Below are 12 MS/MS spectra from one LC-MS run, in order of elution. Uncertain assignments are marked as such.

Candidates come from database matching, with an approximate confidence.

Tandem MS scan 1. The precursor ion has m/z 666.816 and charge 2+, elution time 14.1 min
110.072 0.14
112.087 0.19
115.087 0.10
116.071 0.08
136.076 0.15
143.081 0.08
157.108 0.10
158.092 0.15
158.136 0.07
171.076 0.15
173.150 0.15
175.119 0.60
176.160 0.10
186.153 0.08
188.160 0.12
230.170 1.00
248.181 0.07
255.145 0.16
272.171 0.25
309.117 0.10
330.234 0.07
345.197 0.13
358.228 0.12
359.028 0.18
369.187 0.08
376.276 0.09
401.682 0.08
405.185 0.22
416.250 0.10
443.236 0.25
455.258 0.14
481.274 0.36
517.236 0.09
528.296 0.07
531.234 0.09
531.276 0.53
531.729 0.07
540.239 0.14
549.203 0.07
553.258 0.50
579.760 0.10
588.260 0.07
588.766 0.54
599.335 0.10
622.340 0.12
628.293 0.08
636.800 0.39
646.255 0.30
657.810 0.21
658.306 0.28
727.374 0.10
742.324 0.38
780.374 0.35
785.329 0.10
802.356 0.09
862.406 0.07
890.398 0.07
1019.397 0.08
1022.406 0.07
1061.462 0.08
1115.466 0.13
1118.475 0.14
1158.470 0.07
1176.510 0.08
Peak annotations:
y1 +R	175.119
y2 +P	272.171
y4 +GN	443.236
y7 +HAE	780.374
b1 +[TMT6plex]-W	416.250
b2 +D[Cation:Na]	553.258
b5 +HAE	890.398
b7 +GN	1061.462
b7++	531.234
b8++ +P	579.760
y1-H2O	157.108
y1-NH3	158.092
y2-NH3	255.145
y3-NH3	369.187
a5	862.406
p-H2O++	657.810
p-NH3++	658.306
imm. H	110.072
imm. R-NH3	112.087
tag ion	230.170
Shortlist:
  [TMT6plex]-WDHAEGNPR, carrying a sodium ion in place of a proton (+21.982 Da) at an undetermined site (probable, 90%)
Protein's organism: Homo sapiens
Measured neutral mass: 1331.617 Da

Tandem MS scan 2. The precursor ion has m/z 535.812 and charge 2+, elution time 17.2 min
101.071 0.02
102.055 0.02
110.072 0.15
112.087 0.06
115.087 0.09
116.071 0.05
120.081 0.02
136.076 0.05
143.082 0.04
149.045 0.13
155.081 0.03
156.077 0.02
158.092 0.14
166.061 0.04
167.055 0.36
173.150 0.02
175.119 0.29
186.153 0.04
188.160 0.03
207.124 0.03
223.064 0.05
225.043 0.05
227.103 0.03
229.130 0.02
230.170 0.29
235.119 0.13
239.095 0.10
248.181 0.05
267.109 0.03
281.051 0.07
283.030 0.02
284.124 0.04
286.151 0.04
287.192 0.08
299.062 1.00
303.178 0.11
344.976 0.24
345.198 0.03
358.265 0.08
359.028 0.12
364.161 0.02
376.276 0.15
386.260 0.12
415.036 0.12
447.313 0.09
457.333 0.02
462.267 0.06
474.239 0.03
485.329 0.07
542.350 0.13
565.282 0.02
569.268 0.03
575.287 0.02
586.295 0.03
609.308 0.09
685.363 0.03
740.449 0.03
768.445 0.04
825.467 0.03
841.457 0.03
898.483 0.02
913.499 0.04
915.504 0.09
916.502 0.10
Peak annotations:
y1 +R	175.119
y3 +GA	303.178
y6 +GPQ[Deamidated]	586.295
y7 +V	685.363
b1 +[TMT6plex]-G	287.192
b2 +V	386.260
b3 +V	485.329
b4 +G	542.350
b6 +PQ[Deamidated]	768.445
b7 +G	825.467
y1-NH3	158.092
y2-NH3	229.130
y3-NH3	286.151
y6-NH3	569.268
a2	358.265
a3	457.333
a6	740.449
internal-GPQ[Deamidated]	284.124
imm. R-NH3	112.087
tag ion	230.170
Shortlist:
  [TMT6plex]-GVVGPQ[Deamidated]GAR (secure, 98%)
Matched intensity: 30%
Protein's organism: Homo sapiens
Measured neutral mass: 1069.609 Da

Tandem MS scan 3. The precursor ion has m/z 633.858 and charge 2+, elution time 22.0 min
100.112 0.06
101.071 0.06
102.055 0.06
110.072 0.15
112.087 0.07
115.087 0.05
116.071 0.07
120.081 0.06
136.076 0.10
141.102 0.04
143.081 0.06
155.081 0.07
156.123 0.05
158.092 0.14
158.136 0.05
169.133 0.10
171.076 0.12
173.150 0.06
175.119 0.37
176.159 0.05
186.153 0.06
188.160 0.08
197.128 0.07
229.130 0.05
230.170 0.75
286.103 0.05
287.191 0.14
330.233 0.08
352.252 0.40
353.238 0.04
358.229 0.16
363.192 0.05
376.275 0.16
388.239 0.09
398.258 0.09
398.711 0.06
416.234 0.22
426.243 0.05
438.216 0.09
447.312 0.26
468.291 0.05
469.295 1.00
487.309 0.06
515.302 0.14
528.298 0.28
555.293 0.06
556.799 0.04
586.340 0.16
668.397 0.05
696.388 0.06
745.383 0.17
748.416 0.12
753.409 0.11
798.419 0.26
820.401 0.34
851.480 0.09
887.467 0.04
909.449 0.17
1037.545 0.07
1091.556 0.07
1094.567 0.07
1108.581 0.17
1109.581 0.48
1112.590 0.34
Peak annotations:
y1 +K[TMT6plex]	376.275
y2 +A	447.312
y6	851.480
y6++	426.243
b1 +[TMT6plex]-G	287.191
b2 +E	416.234
b3 +V	515.302
b4 +A	586.340
b6 +PD[Cation:Na]	820.401
a2	388.239
a3	487.309
imm. E	102.055
tag ion	230.170
Shortlist:
  [TMT6plex]-GEVAPDAK[TMT6plex] + a sodium ion in place of a proton (+21.982 Da) (site open) (probable, 90%)
Protein's organism: Homo sapiens
Measured neutral mass: 1265.701 Da

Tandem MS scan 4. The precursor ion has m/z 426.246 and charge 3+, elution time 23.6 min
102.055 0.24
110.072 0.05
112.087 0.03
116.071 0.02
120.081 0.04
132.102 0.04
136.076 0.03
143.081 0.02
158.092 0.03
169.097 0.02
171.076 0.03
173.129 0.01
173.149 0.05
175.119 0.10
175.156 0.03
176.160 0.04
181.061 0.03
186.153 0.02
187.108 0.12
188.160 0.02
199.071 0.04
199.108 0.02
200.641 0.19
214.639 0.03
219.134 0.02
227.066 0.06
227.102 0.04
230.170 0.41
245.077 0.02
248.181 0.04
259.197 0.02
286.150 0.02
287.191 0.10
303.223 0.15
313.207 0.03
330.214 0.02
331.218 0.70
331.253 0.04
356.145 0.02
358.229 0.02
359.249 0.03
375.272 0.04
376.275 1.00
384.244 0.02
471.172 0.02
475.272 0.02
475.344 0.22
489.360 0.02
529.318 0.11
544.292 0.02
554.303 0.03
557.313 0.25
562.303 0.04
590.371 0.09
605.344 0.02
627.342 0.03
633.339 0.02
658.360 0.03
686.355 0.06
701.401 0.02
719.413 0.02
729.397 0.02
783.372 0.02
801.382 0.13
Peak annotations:
y1 +K[TMT6plex]	376.275
y2 +V	475.344
y3 +D	590.371
y4 +E	719.413
b1 +[TMT6plex]-T	331.218
b3 +PE	557.313
b4 +E	686.355
b5 +D	801.382
y1-NH3	359.249
y4-H2O	701.401
b5-H2O	783.372
a1	303.223
a3	529.318
a4	658.360
internal-PE-CO	199.108
internal-ED-H2O	227.066
internal-PE	227.102
internal-ED	245.077
internal-PEE	356.145
internal-PEED	471.172
imm. E	102.055
tag ion	230.170
Shortlist:
  [TMT6plex]-TPEEDVK[TMT6plex] selected as M+1 (secure, 99%)
Matched intensity: 70%
Protein's organism: Homo sapiens
Measured neutral mass: 1275.716 Da (M+1 peak)

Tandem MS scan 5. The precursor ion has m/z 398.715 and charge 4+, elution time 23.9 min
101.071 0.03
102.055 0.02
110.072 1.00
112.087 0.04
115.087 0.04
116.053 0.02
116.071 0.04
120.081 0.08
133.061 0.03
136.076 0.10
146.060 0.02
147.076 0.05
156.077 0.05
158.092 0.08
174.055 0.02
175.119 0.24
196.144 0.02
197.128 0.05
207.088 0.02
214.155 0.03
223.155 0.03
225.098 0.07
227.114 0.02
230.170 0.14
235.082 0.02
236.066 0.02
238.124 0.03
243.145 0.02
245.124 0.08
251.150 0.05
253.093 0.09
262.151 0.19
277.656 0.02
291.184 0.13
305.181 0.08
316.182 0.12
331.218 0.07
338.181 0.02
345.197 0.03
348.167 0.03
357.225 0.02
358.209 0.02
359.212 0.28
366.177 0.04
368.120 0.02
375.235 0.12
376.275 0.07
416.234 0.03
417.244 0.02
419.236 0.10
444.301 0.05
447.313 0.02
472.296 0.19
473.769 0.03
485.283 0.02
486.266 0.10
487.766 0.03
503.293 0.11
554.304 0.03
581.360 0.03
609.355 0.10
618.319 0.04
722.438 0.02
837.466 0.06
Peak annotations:
y1 +R	175.119
y2 +S	262.151
y3 +I	375.235
y4 +Q	503.293
y5 +N[Deamidated]	618.319
b1 +[TMT6plex]-E	359.212
b2 +L	472.296
b3 +H	609.355
b3++	305.181
b4 +L	722.438
b5 +D	837.466
b5++	419.236
b6++ +H	487.766
y1-NH3	158.092
y2-NH3	245.124
y3-H2O	357.225
y3-NH3	358.209
y4-H2O	485.283
y4-NH3	486.266
y4-H2O++	243.145
a1	331.218
a2	444.301
a3	581.360
internal-LH-CO	223.155
internal-DH-CO	225.098
internal-LH	251.150
internal-DH	253.093
internal-HLD	366.177
internal-DHN[Deamidated]	368.120
imm. Q	101.071
imm. E	102.055
imm. H	110.072
imm. R-NH3	112.087
tag ion	230.170
Shortlist:
  [TMT6plex]-ELHLDHN[Deamidated]QISR (secure, 99%)
Matched intensity: 75%
Protein's organism: Homo sapiens
Measured neutral mass: 1590.831 Da

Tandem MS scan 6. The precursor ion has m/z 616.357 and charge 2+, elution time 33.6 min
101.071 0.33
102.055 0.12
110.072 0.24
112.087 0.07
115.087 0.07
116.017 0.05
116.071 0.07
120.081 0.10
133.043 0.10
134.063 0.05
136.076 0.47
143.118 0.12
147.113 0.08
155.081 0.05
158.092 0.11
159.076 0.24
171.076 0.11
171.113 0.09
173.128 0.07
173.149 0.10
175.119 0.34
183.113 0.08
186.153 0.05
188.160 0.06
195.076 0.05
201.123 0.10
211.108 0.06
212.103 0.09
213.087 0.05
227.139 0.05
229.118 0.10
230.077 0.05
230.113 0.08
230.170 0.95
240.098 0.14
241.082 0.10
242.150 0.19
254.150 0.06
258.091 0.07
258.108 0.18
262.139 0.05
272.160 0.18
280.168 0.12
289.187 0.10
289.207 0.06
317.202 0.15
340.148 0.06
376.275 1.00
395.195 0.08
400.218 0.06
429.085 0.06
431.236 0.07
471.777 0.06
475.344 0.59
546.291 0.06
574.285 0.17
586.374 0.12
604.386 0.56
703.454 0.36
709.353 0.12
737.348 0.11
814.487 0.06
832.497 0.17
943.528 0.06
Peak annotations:
y1 +K[TMT6plex]	376.275
y2 +V	475.344
y3 +E	604.386
y4 +V	703.454
y5 +E	832.497
b2 +TG	159.076
b3 +L	272.160
b4 +Q	400.218
y3-H2O	586.374
y5-H2O	814.487
y6-NH3	943.528
y6-H2O++	471.777
b3-H2O	254.150
imm. Q	101.071
imm. E	102.055
tag ion	230.170
Shortlist:
  TGLQEVEVK[TMT6plex] (secure, 99%)
Matched intensity: 49%
Protein's organism: Homo sapiens
Measured neutral mass: 1230.699 Da

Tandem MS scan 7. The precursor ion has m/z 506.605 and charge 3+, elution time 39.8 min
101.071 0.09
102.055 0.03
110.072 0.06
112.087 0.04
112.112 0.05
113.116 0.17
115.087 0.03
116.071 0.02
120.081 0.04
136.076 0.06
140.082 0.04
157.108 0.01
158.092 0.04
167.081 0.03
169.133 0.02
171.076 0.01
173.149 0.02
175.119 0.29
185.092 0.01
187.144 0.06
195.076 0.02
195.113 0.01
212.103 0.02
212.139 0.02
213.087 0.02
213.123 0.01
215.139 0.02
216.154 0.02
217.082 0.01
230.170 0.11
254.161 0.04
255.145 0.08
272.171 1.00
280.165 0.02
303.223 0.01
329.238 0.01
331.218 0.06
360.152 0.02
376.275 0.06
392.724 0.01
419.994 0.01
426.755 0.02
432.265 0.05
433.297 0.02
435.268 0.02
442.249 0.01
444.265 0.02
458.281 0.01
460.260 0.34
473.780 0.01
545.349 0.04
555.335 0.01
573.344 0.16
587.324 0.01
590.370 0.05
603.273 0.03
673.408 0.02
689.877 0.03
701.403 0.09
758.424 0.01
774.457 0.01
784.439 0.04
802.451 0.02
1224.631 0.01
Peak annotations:
y1 +R	175.119
y2 +P	272.171
y5 +TN[Deamidated]D	603.273
b1 +[TMT6plex]-T	331.218
b2 +E	460.260
b3 +L	573.344
b4 +Q	701.403
b5 +T	802.451
y1-H2O	157.108
y1-NH3	158.092
y2-H2O	254.161
y2-NH3	255.145
b2-H2O	442.249
b3-H2O	555.335
b5-H2O	784.439
a1	303.223
a2	432.265
a3	545.349
a4	673.408
a5	774.457
internal-DP-CO	185.092
internal-TI-CO	187.144
internal-DP	213.087
internal-TI	215.139
internal-TN[Deamidated]	217.082
imm. Q	101.071
imm. E	102.055
imm. R-NH3	112.087
tag ion	230.170
Shortlist:
  [TMT6plex]-TELQTITN[Deamidated]DPR (probable, 95%)
Matched intensity: 74%
Protein's organism: Homo sapiens
Measured neutral mass: 1516.793 Da

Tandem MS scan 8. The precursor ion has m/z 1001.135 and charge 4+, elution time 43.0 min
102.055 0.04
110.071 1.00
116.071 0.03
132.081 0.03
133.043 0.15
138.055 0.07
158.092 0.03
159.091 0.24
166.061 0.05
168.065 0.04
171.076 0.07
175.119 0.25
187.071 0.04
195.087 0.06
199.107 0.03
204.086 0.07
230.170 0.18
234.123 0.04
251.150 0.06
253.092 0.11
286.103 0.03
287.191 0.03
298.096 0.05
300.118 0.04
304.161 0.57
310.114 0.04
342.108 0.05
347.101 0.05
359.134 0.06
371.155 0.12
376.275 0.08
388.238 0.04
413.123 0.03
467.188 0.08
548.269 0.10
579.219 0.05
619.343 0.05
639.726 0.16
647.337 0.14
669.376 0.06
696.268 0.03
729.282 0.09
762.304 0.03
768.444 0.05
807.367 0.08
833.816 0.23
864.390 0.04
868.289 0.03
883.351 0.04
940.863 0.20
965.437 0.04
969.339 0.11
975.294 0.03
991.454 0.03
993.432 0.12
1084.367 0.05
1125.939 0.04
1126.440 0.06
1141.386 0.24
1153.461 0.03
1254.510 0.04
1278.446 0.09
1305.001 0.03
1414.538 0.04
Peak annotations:
y1 +R	175.119
y2 +E	304.161
y4 +C[Carbamidomethyl]D	579.219
y6 +C[Carbamidomethyl]E	868.289
y7 +T	969.339
y8 +D	1084.367
y9 +G	1141.386
y10 +H	1278.446
y10++	639.726
y11++ +I	696.268
b1 +[TMT6plex]-G	287.191
b2 +T	388.238
b3 +C[Carbamidomethyl]	548.269
b4 +V	647.337
b5 +C[Carbamidomethyl]	807.367
b6 +G	864.390
b7 +E	993.432
b8 +C[Carbamidomethyl]	1153.461
b9 +T	1254.510
b10 +C[Carbamidomethyl]	1414.538
b12++ +HD	833.816
b13++ +V	883.351
b14++ +D	940.863
b18++	1125.939
b21++ +WGD	1305.001
y1-NH3	158.092
a4	619.343
a7	965.437
internal-GE	187.071
internal-HG	195.087
internal-PT	199.107
internal-IH	251.150
internal-HD	253.092
internal-C[Carbamidomethyl]H	298.096
internal-HGD	310.114
internal-C[Carbamidomethyl]GE	347.101
internal-GDW	359.134
internal-DPTG	371.155
internal-C[Carbamidomethyl]HD	413.123
internal-HDVD	467.188
imm. E	102.055
imm. H	110.071
imm. C(cam)	133.043
imm. W	159.091
tag ion	230.170
b18++ M+1	1126.440
Shortlist:
  [TMT6plex]-GTC[Carbamidomethyl]VC[Carbamidomethyl]GEC[Carbamidomethyl]TC[Carbamidomethyl]HDVDPTGDWGDIHGDTC[Carbamidomethyl]EC[Carbamidomethyl]DER selected as M+2 (secure, 99%)
Matched intensity: 86%
Protein's organism: Homo sapiens
Measured neutral mass: 4000.511 Da (M+2 peak)

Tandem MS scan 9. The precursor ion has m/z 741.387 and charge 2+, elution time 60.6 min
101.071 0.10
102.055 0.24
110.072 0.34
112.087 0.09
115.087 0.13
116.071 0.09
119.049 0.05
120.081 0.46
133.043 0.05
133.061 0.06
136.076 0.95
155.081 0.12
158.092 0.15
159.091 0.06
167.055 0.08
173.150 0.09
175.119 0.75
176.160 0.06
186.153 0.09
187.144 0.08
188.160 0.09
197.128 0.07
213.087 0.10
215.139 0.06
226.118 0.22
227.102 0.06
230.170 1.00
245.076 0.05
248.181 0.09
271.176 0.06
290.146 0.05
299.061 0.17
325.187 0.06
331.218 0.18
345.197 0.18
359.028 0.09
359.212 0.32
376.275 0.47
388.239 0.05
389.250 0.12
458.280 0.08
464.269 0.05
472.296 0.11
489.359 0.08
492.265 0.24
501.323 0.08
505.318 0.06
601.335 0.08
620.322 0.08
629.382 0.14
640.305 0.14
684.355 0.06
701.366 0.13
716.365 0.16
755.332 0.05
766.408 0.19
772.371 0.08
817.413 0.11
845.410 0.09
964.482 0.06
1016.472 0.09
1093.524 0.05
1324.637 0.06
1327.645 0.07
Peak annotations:
y1 +R	175.119
y3 +TL	389.250
y6 +TFE	766.408
b1 +[TMT6plex]-E	359.212
b2 +I	472.296
b3 +E	601.335
b4 +D	716.365
b5 +T	817.413
b6 +F	964.482
b7 +E	1093.524
y1-NH3	158.092
y2-NH3	271.176
a1	331.218
imm. E	102.055
imm. R-NH3	112.087
imm. F	120.081
tag ion	230.170
Shortlist:
  [TMT6plex]-EIEDTFETLR (secure, 99%)
Matched intensity: 42%
Protein's organism: Homo sapiens
Measured neutral mass: 1480.759 Da

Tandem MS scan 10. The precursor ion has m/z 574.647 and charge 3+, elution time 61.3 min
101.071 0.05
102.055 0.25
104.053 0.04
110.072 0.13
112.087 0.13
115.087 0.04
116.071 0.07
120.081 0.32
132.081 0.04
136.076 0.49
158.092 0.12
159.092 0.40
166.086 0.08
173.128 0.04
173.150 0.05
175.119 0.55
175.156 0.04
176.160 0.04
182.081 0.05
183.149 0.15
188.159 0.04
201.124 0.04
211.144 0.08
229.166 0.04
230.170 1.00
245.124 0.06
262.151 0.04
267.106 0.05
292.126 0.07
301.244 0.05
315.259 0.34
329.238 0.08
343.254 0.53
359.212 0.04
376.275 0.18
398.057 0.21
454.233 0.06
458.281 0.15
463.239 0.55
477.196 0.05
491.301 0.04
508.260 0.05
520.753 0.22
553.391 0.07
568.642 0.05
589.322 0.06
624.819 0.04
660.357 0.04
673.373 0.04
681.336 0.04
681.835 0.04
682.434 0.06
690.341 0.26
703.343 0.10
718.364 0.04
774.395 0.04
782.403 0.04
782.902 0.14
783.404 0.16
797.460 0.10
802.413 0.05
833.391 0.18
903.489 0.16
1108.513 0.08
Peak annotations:
y1 +R	175.119
y2 +S	262.151
y9++	463.239
y10++ +D	520.753
y13++ +PIE	690.341
b1 +[TMT6plex]-I	343.254
b3 +PI	553.391
b4 +E	682.434
b5 +D	797.460
y1-NH3	158.092
y2-NH3	245.124
y9-H2O++	454.233
y13-H2O++	681.336
y13-NH3++	681.835
a1	315.259
p-H2O+++	568.642
imm. E	102.055
imm. R-NH3	112.087
tag ion	230.170
Shortlist:
  [TMT6plex]-IPIEDGSGEVVLSR with a sodium ion in place of a proton (+21.982 Da); the site is not settled (uncertain, 40%)
  other (uncertain, 60%)
Measured neutral mass: 1720.919 Da

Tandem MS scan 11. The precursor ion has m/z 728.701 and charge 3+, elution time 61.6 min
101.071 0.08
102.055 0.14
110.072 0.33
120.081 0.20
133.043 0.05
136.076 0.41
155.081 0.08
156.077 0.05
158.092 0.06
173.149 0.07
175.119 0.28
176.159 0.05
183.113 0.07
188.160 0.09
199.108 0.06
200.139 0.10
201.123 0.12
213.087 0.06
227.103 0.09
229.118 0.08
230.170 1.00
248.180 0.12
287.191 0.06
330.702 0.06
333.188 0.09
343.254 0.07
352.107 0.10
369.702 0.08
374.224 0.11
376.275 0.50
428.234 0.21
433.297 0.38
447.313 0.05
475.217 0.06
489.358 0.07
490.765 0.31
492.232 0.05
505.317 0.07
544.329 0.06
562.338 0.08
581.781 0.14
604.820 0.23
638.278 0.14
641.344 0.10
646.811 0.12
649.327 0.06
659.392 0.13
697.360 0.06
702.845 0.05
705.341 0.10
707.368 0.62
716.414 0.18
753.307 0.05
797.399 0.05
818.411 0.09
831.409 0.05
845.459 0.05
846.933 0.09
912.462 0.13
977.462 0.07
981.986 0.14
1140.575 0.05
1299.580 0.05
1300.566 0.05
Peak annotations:
y1 +K[TMT6plex]	376.275
y2 +G	433.297
y3 +E	562.338
y4 +P	659.392
y5 +G	716.414
y6 +E	845.459
y9++ +ID[Cation:Na]I	604.820
y13++	797.399
y14++ +V	846.933
b2 +[TMT6plex]-M[Oxidation]D	492.232
b4 +VN	705.341
y3-H2O	544.329
b2-CH4SO	428.234
b4-CH4SO	641.344
b7-CH4SO	912.462
p-CH4SO+++	707.368
imm. E	102.055
tag ion	230.170
Shortlist:
  [TMT6plex]-M[Oxidation]DVNVGDIDIEGPEGK[TMT6plex], carrying a sodium ion in place of a proton (+21.982 Da) at an undetermined site (probable, 90%)
Protein's organism: Homo sapiens
Measured neutral mass: 2183.081 Da

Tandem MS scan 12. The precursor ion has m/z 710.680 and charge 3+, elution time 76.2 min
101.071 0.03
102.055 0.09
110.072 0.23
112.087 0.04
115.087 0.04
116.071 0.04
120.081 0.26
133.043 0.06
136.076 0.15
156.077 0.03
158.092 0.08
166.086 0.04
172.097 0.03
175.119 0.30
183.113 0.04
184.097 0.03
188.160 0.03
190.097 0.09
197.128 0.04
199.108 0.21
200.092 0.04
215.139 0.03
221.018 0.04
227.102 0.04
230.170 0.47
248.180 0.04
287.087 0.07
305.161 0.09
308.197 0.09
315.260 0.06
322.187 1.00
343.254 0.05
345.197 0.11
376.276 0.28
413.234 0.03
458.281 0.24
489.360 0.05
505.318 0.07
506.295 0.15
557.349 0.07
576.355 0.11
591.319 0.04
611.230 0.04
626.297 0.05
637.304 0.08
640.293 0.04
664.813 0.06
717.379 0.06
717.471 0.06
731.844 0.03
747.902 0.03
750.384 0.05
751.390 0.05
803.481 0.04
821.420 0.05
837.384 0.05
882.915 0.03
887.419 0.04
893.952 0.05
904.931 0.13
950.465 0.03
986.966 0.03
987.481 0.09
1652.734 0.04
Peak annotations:
y1 +R	175.119
y2 +F	322.187
b1 +[TMT6plex]-I	343.254
b2 +D	458.281
b3 +V	557.349
b4 +C[Carbamidomethyl]	717.379
y1-NH3	158.092
y2-NH3	305.161
a1	315.260
imm. E	102.055
imm. R-NH3	112.087
imm. F	120.081
imm. C(cam)	133.043
tag ion	230.170
Shortlist:
  [TMT6plex]-IDVC[Carbamidomethyl]PENAEVTLTDFR with a sodium ion in place of a proton (+21.982 Da); the site is not settled (uncertain, 40%)
  other (uncertain, 60%)
Measured neutral mass: 2129.018 Da

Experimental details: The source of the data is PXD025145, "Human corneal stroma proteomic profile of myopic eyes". This sample is of Homo sapiens origin. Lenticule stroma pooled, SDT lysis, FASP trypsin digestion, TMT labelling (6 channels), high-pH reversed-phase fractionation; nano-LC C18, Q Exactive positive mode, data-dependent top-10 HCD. Experimental condition: run type: fraction series; material: corneal stroma tissue (surgical lenticule); clinical group: myopia; tmt channels: low myopia (3 pools) and high myopia (3 pools); fraction: fraction 2. The digesting enzyme was trypsin. The instrument was Q Exactive, and the fragmentation method was HCD.